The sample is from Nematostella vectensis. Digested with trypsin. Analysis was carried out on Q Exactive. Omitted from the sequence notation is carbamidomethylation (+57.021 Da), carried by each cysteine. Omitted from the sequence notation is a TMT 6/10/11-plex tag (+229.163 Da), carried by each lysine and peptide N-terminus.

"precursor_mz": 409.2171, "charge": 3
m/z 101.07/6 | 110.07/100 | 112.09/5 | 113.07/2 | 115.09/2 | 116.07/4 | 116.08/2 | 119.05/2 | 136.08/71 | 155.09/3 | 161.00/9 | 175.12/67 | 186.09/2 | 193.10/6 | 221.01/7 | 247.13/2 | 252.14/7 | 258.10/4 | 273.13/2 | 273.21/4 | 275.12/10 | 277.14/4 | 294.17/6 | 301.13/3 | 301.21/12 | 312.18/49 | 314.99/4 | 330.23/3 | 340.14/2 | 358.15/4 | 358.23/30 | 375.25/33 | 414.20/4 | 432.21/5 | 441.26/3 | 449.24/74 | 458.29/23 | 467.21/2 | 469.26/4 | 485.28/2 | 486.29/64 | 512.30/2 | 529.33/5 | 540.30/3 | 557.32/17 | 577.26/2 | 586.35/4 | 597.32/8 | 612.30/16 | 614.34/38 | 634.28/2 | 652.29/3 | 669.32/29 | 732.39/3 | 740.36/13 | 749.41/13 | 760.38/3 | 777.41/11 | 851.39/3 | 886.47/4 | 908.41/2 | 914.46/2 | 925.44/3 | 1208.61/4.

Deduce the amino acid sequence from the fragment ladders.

Precursor: m/z 409.2171; charge: 3+; neutral mass: 1224.629 Da.

y-ion series, C-terminus onward, starting at 19.018 (water plus a proton):
y1 175.12: +156.10 = R
y2 312.18: +137.06 = H
y3 449.24: +137.06 = H
y4 612.30: +163.06 = Y
y5 669.32: +57.02 = G
y6 740.36: +71.04 = A
y8 925.44: +185.08 = a mass that would fit A + N, or G + Q
From the final y ion to the whole peptide (MH+): 300.20 = A with the terminal +229.16

From a start of one proton (1.007), the b ions read from the N-terminal end:
b1 301.21: +300.20 = A with the terminal +229.16
b2 358.23: +57.02 = G
b3 486.29: +128.06 = Q
b4 557.32: +71.03 = A
b5 614.34: +57.02 = G
b6 777.41: +163.07 = Y
b7 914.46: +137.05 = H
Remainder from the last b ion to MH+ minus water: 293.17 = a mass that would fit H + R

The matching sequence is AGQAGYHHR, which has a calculated mass of 1224.631 Da.

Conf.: 0.99
Peak identities:
y(1) 175.12
y(2) 312.18
y(3) 449.24
y(4) 612.30
y(5) 669.32
y(6) 740.36
y(8) 925.44
b(1) 301.21
b(2) 358.23
b(3) 486.29
b(4) 557.32
b(5) 614.34
b(6) 777.41
b(7) 914.46
y(2)-H2O 294.17
y(3)-NH3 432.21
y(5)-NH3 652.29
y(7)-NH3 851.39
y(8)-NH3 908.41
b(3)-NH3 469.26
b(4)-NH3 540.30
b(5)-NH3 597.32
b(6)-NH3 760.38
a(1) 273.21
a(2) 330.23
a(3) 458.29
a(4) 529.33
a(5) 586.35
a(6) 749.41
a(7) 886.47
internal GQ 186.09
internal HH-CO 247.13
internal YH-CO 273.13
internal HH 275.12
internal YH 301.13
internal GYH 358.15
immonium Q 101.07
immonium H 110.07
immonium R-NH3 112.09
immonium Y 136.08